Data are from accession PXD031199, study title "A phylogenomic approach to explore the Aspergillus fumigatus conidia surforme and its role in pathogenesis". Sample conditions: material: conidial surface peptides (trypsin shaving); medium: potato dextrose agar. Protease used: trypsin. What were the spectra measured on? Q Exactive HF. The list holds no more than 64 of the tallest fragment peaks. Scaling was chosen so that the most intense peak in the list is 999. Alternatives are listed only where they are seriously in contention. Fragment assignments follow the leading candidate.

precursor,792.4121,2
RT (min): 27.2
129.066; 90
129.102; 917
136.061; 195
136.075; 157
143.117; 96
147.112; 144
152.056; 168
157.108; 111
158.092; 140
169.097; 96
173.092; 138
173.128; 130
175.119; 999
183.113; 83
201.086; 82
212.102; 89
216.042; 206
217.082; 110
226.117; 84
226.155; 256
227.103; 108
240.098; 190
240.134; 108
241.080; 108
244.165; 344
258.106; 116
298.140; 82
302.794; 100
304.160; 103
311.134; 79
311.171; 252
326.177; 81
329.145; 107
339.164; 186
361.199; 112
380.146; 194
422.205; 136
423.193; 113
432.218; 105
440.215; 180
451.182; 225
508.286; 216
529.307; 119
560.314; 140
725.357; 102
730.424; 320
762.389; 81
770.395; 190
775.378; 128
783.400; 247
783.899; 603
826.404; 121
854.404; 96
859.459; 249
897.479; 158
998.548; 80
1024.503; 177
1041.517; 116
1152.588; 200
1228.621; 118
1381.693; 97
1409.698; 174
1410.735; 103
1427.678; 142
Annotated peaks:
175.119  y1
783.899  precursor-NH3^2+
730.424  y6
311.171  a4
859.459  y7
783.400  precursor-H2O^2+
508.286  y8^2+
1152.588  b11
240.098  b3
339.164  b4
440.215  b5
1024.503  b10
1409.698  b13
560.314  y4
158.092  y1-NH3
422.205  b5-H2O
826.404  a8
1228.621  y10-NH3
258.106  int. QE
423.193  b5-NH3
157.108  y1-H2O
432.218  y3
304.160  y2
725.357  b7
854.404  b8
129.066  int. GA
212.102  a3
998.548  y8-NH3
Candidate sequences:
1) (-17.03)-QGAVTEREGLKQER [99%]
Modified residues: cyclisation to pyroglutamate on the N-terminus | Order taken from the database: Q1-A3, G9-L10